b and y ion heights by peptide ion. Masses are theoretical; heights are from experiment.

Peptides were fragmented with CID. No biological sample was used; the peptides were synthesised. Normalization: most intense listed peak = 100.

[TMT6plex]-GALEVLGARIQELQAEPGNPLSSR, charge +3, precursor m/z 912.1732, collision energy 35
287.192 3 b1
349.183 2 y3
358.229 9 b2
462.267 1 y4
471.313 7 b3
548.837 11 b9++
559.320 13 y5
600.355 23 b4
605.379 2 b10++
669.409 8 b11++
673.363 4 y6
699.424 12 b5
730.384 3 y7
733.930 40 b12++
790.472 15 b13++
812.508 16 b6
819.926 1 y15++
827.437 100 y8
854.501 29 b14++
869.529 7 b7
890.020 48 b15++
897.977 9 y16++
933.495 3 y17++
940.567 13 b8
954.541 82 b16++
956.480 13 y9
962.006 14 y18++
1003.068 3 b17++
1018.548 18 y19++
1027.517 12 y10
1031.578 5 b18++
1068.082 44 y20++
1088.600 30 b19++
1096.668 6 b9
1132.603 19 y21++
1155.575 5 y11
1189.145 17 y22++
1193.668 8 b21++
1209.752 3 b10
1224.664 12 y23++
1268.659 21 y12
1280.700 13 b23++
1397.702 4 y13
1466.853 2 b12
1525.760 3 y14
1579.937 2 b13
1638.845 5 y15
1779.033 1 b15
1908.075 4 b16

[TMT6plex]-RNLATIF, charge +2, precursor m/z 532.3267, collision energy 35
166.086 3 y1
279.170 5 y2
342.721 9 b4++
380.218 5 y3
386.271 4 b1
393.245 58 b5++
449.787 100 b6++
451.255 8 y4
500.314 5 b2
613.398 2 b3
684.435 8 b4
785.483 24 b5
898.567 10 b6

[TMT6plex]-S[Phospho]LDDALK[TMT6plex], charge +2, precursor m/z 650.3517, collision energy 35
376.276 40 y1
397.169 14 b1
489.360 15 y2
510.253 3 b2
560.397 100 y3
625.280 35 b3
675.424 51 y4
740.307 57 b4
790.451 18 y5
811.344 10 b5
903.535 27 y6
924.428 15 b6

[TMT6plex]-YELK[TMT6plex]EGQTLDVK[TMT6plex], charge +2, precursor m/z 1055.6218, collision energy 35
376.276 15 y1
393.234 4 b1
475.344 63 y2
522.276 7 b2
590.371 8 y3
635.360 5 b3
653.874 1 b7++
703.455 5 y4
704.398 2 b8++
738.445 4 y9++
760.940 2 b9++
794.987 13 y10++
804.503 8 y5
818.453 45 b10++
859.509 7 y11++
867.988 9 b11++
932.561 3 y6
989.583 26 y7
992.618 16 b4
1118.625 12 y8
1121.661 21 b5
1178.682 3 b6
1306.741 11 b7
1407.788 7 b8
1475.883 9 y9
1520.872 9 b9
1588.967 7 y10
1635.899 100 b10
1718.010 5 y11
1734.968 15 b11

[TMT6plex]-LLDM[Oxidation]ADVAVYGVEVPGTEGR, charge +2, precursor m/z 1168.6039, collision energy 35
343.254 7 b1
361.183 3 y3
456.338 9 b2
519.252 1 y5
571.365 79 b3
582.288 3 y11++
616.305 100 y6
715.373 47 y7
716.875 3 y14++
718.401 6 b4
774.389 3 y15++
789.438 7 b5
844.416 18 y8
904.465 57 b6
940.938 10 y18++
943.484 9 y9
1000.506 54 y10
1003.533 24 b7
1074.570 24 b8
1163.569 6 y11
1173.639 9 b9
1262.638 21 y12
1333.675 44 y13
1336.702 22 b10
1393.724 9 b11
1432.743 74 y14
1492.792 15 b12
1547.770 7 y15
1618.807 13 y16
1621.834 28 b13
1720.903 37 b14
1765.843 37 y17
1817.956 4 b15
1880.870 4 y18
1993.953 9 y19

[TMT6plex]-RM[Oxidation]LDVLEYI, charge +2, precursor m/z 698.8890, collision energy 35
295.165 16 y2
381.212 26 b4++
487.289 21 b6++
551.810 63 b7++
633.342 100 b8++
636.360 5 y5
646.391 5 b3
761.418 21 b4
860.486 5 b5
973.570 11 b6
1102.613 21 b7

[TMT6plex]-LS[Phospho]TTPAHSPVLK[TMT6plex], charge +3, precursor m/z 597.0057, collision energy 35
343.254 9 b1
376.276 19 y1
386.760 5 y5++
455.290 10 y6++
489.360 21 y2
490.808 8 y7++
509.252 34 b7++
510.253 7 b2
539.335 29 y8++
552.768 100 b8++
588.428 10 y3
589.858 2 y9++
611.300 1 b3
640.382 9 y10++
650.829 7 b10++
685.481 98 y4
707.371 10 b11++
712.348 6 b4
723.881 2 y11++
772.513 27 y5
809.401 1 b5
880.438 10 b6
1017.497 4 b7
1104.529 1 b8

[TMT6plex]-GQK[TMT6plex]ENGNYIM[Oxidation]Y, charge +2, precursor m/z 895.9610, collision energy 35
329.117 3 y2
415.250 1 b2
442.201 2 y3
508.300 12 b5++
536.811 1 b6++
593.833 16 b7++
605.264 1 y4
675.364 60 b8++
731.906 100 b9++
772.508 8 b3
776.328 2 y6
805.424 57 b10++
901.551 6 b4
1015.594 8 b5
1072.615 2 b6
1186.658 7 b7
1349.721 9 b8
1376.672 1 y9
1462.805 8 b9

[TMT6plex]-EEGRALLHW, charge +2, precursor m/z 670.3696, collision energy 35
342.156 1 y2
359.213 2 b1
443.253 1 b6++
488.255 2 b2
499.795 2 b7++
568.324 12 y4
639.361 100 y5
852.484 2 y7
981.526 3 y8
998.583 3 b7

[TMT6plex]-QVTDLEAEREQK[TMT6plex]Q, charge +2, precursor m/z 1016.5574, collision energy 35
358.229 17 b1
457.297 8 b2
504.334 6 y2
558.345 13 b3
559.312 12 y7++
623.833 2 y8++
632.393 10 y3
673.372 100 b4
680.375 37 y9++
700.865 6 b10++
761.435 17 y4
764.894 10 b11++
786.456 18 b5
788.412 2 y11++
837.947 2 y12++
915.498 37 b6
917.537 36 y5
943.523 77 b12++
986.536 37 b7
1046.579 5 y6
1115.578 27 b8
1117.616 37 y7
1246.659 11 y8
1271.679 12 b9
1359.743 80 y9
1400.722 12 b10
1474.770 5 y10
1528.781 6 b11
1575.818 13 y11
1674.886 14 y12

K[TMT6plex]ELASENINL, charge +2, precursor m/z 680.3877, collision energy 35
246.145 13 y2
359.229 10 y3
444.255 5 b6++
473.272 6 y4
487.308 11 b2
501.277 31 b7++
557.819 100 b8++
600.392 28 b3
602.314 10 y5
614.840 72 b9++
689.346 6 y6
758.461 15 b5
760.384 8 y7
873.468 6 y8
887.504 18 b6
1001.547 17 b7
1002.510 8 y9
1114.631 57 b8

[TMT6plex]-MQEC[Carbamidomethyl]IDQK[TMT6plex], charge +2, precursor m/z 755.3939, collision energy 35
361.211 8 b1
376.276 8 y1
489.269 9 b2
504.334 72 y2
618.312 15 b3
619.361 13 y3
732.445 9 y4
778.343 8 b4
891.427 8 b5
892.476 18 y5
1006.453 100 b6
1021.519 8 y6
1134.512 6 b7
1149.577 8 y7

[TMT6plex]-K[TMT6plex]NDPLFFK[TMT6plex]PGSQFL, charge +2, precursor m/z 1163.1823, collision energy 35
587.428 6 b1
648.335 8 y6
660.889 1 b7++
701.471 6 b2
706.911 7 y10++
816.498 100 b3
839.518 26 b8++
869.972 1 y13++
888.045 9 b9++
916.556 4 b10++
960.072 4 b11++
1005.593 10 y7
1024.101 15 b12++
1026.635 5 b5
1097.635 13 b13++
1152.661 2 y8
1173.703 4 b6
1299.730 6 y9
1320.772 7 b7
1509.867 54 y11
1624.894 1 y12
1678.030 13 b8
1738.937 2 y13